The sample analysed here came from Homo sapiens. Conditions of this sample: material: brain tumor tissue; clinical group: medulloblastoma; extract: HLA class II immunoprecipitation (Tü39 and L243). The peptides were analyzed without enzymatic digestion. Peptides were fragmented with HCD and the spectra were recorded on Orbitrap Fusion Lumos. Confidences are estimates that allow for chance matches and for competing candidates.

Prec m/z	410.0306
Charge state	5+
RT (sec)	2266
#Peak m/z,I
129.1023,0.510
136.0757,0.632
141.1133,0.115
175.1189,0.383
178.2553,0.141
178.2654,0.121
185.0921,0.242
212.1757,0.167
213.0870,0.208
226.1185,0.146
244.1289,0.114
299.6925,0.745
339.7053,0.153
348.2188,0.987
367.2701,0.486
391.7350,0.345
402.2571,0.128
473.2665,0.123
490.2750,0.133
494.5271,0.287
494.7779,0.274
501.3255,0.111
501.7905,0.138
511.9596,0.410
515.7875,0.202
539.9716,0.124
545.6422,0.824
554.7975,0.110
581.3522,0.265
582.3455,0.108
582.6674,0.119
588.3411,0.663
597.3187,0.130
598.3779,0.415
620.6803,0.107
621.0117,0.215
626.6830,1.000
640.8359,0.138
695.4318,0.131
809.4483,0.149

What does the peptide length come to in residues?
A total of 18 residues.

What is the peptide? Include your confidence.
{"APDKTGIRVYYSPPVARR": "99%"}

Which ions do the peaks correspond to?
mz,ion
175.1189,y(1)
402.2571,y(3)
501.3255,y(4)
598.3779,y(5)
299.6925,y(5)^2
695.4318,y(6)
348.2188,y(6)^2
391.7350,y(7)^2
473.2665,y(8)^2
554.7975,y(9)^2
511.9596,y(13)^3
545.6422,y(14)^3
588.3411,y(15)^3
626.6830,y(16)^3
581.3522,y(5)-NH3
339.7053,y(6)-NH3^2
809.4483,y(14)-NH3^2
185.0921,internal-SP
213.0870,internal-PD
244.1289,internal-DK
136.0757,imm(Y)

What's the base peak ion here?
Ion: y(16)^3. m/z: 626.6830. Corresponds to the last 16 residues (DKTGIRVYYSPPVARR), charge 3+.

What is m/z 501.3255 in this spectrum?
At m/z 501.3255: y(4), corresponding to the last 4 residues (VARR), charge 1+.